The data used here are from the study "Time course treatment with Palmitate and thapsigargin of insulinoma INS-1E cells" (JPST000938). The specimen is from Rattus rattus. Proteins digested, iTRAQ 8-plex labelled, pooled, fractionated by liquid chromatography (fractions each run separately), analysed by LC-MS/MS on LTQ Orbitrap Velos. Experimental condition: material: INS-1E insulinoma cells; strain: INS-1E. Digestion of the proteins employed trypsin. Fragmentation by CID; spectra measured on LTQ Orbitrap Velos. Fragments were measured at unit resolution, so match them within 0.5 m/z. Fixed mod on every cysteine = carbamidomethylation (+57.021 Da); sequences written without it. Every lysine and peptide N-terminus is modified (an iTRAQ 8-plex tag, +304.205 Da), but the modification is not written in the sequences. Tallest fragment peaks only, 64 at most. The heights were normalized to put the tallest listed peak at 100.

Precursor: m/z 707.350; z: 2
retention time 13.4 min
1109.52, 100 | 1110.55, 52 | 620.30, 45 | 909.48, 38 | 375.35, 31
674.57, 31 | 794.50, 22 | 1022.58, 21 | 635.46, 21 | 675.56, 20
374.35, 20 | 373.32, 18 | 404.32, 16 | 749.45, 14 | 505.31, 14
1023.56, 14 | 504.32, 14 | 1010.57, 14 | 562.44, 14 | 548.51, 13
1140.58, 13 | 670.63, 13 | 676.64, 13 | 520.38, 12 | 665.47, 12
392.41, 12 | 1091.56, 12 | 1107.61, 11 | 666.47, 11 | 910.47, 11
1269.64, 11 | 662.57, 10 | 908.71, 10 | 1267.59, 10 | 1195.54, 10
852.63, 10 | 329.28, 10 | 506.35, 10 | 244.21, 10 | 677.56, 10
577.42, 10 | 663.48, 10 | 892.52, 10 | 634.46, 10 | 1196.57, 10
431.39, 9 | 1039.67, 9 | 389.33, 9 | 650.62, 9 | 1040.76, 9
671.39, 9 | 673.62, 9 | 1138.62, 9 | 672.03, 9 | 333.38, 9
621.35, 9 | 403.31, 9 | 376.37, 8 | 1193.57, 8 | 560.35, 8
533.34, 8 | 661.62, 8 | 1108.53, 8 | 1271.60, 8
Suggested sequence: SLCESEQTR
Probability: 99%
Modified residues: only the fixed ones
Theoretical neutral mass: 1412.6872 Da
Matched intensity: 30%
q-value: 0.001
Peak identities:
| m/z | ion |
|---|---|
| 375.35 | y6²⁺ |
| 392.41 | b1 |
| 404.32 | y3 |
| 505.31 | b2 |
| 533.34 | y4 |
| 620.30 | y5 |
| 621.35 | y5 M+1 |
| 665.47 | b3 |
| 749.45 | y6 |
| 794.50 | b4 |
| 909.48 | y7 |
| 910.47 | y7 M+1 |
| 1010.57 | b6 |
| 1022.58 | y8 |
| 1023.56 | y8 M+1 |
| 1138.62 | b7 |